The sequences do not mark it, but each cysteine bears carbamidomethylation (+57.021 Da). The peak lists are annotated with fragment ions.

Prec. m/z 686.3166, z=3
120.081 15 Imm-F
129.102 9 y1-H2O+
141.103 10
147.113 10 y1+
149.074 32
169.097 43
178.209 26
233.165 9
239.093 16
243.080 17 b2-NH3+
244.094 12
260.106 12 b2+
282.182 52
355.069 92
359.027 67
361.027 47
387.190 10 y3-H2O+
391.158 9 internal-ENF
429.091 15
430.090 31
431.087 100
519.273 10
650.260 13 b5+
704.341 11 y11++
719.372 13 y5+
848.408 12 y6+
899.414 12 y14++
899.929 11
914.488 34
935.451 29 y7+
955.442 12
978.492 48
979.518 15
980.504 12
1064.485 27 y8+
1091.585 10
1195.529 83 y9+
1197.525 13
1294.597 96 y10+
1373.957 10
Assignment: MQENFIVMESEWKEEK - 99%
Modified residues: none; Formula: C90H137N21O30S2; Mass error: -0.1 ppm; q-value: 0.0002; Taxon: Trichoplusia ni; Order not fixed by the main ion series: M1-Q2, E3-F5, W12-E15

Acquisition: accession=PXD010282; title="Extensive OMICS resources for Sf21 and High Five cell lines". Organisms in this study: Spodoptera frugiperda and Trichoplusia ni. Sample conditions: strain: High Five; material: cells; extract: tryptic peptides, high pH reversed-phase prefractionated; method: MaxQuant Andromeda peak list, HCD FTMS. Enzyme: trypsin. Charge deconvolution was applied to those fragments whose charge was readable.